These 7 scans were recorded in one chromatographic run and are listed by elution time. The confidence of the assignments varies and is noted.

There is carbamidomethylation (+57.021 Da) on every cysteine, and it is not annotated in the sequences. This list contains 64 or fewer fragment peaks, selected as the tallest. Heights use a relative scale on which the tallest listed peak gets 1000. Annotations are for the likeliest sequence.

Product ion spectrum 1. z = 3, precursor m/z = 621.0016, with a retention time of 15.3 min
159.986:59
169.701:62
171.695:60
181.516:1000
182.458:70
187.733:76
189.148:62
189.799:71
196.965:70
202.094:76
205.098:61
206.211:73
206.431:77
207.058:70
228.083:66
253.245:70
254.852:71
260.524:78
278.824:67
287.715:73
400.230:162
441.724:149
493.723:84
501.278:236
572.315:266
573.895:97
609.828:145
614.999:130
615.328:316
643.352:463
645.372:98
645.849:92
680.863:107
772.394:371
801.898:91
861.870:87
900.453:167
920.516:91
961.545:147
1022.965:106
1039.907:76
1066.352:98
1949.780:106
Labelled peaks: y4 (400.230); y5 (501.278); y6 (572.315); y7 (643.352); y8 (772.394); y9 (900.453); b5 (645.372); b8 (961.545); b10++ (609.828); b12++ (680.863); y9-H2O++ (441.724); y15-NH3++ (801.898); p-H2O+++ (614.999); p-NH3+++ (615.328)
Top hit: KLQQFTSKQEAATGPAR
How sure: 0.90
Lower-ranked matches: n/a
Modified residues: none | Cleavages seen: 7 of 16 | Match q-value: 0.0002

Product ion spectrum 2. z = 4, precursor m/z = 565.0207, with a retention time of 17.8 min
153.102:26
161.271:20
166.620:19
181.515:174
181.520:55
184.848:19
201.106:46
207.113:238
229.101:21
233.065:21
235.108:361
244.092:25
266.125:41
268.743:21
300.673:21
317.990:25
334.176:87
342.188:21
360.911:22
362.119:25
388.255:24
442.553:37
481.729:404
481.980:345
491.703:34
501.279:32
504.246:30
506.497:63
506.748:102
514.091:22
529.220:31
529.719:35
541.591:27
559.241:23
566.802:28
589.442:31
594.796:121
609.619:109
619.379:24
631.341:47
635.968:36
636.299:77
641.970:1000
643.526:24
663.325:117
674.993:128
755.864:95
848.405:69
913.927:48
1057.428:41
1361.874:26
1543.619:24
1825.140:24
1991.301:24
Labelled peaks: y14++ (594.796); y15++ (663.325); y15+++ (442.553); y17++ (755.864); y17+++ (504.246); y19++ (848.405); y20++ (913.927); y20+++ (609.619); y21+++ (641.970); y21++++ (481.729); y22+++ (674.993); y22++++ (506.497); b2 (235.108); b3 (334.176); a2 (207.113); int. PM-CO (201.106); int. PM (229.101); int. QH (266.125); y21++++ 13C (481.980); y22++++ 13C (506.748)
Top hit: SFVPMGQGQHGGGGSGGGLRGNSR
How sure: 0.90
Lower-ranked matches: n/a
Modified residues: none | Cleavages seen: 7 of 23 | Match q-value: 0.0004

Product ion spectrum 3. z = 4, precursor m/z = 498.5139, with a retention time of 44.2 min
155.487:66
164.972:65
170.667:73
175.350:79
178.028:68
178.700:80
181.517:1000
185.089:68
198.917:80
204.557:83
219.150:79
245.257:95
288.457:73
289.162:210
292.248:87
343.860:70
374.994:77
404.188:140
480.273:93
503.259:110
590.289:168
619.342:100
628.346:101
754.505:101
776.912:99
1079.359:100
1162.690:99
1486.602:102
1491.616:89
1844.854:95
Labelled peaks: y2 (289.162); y3 (404.188); y4 (503.259); y5 (590.289); b12-NH3++ (619.342); a2 (219.150)
Top hit: FVGHTKDVLSVAFSVDNR
How sure: 0.60
Lower-ranked matches: n/a

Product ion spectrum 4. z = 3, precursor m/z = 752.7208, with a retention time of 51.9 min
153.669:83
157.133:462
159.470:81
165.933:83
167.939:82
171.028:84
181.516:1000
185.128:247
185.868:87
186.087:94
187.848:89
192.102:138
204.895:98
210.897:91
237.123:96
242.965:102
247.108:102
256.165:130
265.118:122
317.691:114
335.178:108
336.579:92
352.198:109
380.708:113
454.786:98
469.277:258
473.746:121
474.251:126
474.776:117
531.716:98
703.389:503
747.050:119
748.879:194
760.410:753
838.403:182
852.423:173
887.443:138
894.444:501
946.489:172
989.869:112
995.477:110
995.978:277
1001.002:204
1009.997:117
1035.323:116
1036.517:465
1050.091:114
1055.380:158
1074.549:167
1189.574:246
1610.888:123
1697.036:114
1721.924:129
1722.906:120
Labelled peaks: y6 (703.389); y6++ (352.198); y7 (760.410); y7++ (380.708); y8 (946.489); y8++ (473.746); y10 (1074.549); y11 (1189.574); y16++ (894.444); y18++ (1001.002); y19++ (1036.517); b2 (185.128); b3 (256.165); b5 (469.277); b14++ (748.879); a2 (157.133); p-NH3+++ (747.050); int. AN (186.087); y8++ 13C (474.251)
Top hit: AIANVINNKEDAGWGPNAVFR
How sure: 0.90
Lower-ranked matches: n/a
Modified residues: none | Cleavages seen: 8 of 20 | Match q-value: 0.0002

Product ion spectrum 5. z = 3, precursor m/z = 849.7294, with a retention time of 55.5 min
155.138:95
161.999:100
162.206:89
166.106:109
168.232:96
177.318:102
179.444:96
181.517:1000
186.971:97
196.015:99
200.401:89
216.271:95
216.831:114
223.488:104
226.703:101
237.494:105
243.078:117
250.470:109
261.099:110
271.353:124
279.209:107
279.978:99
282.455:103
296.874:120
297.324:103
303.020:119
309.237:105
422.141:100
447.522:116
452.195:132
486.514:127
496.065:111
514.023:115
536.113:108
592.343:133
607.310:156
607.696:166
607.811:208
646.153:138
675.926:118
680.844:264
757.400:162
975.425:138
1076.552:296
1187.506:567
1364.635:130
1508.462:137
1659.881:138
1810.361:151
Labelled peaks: y9 (975.425); y11 (1187.506); b7 (757.400); b10 (1076.552); b11++ (607.310); b12++ (680.844); b11++ 13C (607.811)
Top hit: ARFEPGVFTAHFPDWQADDAGGR
How sure: 0.60
Lower-ranked matches: n/a

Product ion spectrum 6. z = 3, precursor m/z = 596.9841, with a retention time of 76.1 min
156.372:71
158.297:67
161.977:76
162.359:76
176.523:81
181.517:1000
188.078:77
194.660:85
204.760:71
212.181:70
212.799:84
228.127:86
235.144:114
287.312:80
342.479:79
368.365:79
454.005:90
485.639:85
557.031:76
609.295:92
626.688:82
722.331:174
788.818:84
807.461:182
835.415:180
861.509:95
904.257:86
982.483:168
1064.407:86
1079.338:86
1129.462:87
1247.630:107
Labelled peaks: y7 (722.331); y8 (835.415); y9 (982.483); b8 (807.461)
Top hit: GPELLPSIFLNDTTSGK
How sure: 0.60
Lower-ranked matches: n/a

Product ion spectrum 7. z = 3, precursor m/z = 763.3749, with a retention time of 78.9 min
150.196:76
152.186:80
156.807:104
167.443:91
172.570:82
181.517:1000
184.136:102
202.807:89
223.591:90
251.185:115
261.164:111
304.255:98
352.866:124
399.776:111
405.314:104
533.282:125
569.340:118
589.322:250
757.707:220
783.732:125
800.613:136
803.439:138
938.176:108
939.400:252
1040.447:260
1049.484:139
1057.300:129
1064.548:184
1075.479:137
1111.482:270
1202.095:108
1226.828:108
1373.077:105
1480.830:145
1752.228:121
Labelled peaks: y8 (939.400); y9 (1040.447); y10 (1111.482); b5 (569.340); b7 (803.439); b9 (1064.548); b10++ (589.322); p-NH3+++ (757.707)
Top hit: RALLDFSFNLATGNMDEAFR
How sure: 0.90
Lower-ranked matches: n/a
Modified residues: none | Cleavages seen: 6 of 19 | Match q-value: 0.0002

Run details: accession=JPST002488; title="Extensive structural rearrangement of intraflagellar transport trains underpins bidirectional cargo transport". The specimen is from Chlamydomonas reinhardtii. The study determines the structure of retrograde intraflagellar transport trains in Chlamydomonas cilia using cryo-electron tomography and in situ cross-linking mass spectrometry. Cilia from a temperature-sensitive dynein-2 mutant, shifted to the restrictive temperature to enrich retrograde trains, were cross-linked with DSSO during deciliation. Size-exclusion fractions of the digest were analysed by LC-MS in two independent preparations. Deciliated cilia cross-linked in situ with 1 mM DSSO, acetone precipitated, reduced, alkylated, digested with trypsin/LysC, C18 desalted, fractionated by Superdex 30 size exclusion chromatography; Orbitrap Eclipse LC-MS with FAIMS at several compensation voltages. Conditions of this sample: strain: CC-4422 (dhc1b-3, mt+); genotype: dhc1b-3 temperature-sensitive dynein-2 heavy chain mutant; material: cilia; treatment: 34 °C for 10 hours, in situ DSSO cross-linking; medium: Tris-acetate-phosphate (TAP); extract: DSSO cross-linked peptides, size exclusion chromatography fraction; fraction: SEC C4. The proteins underwent trypsin digestion. Measured on Orbitrap Eclipse.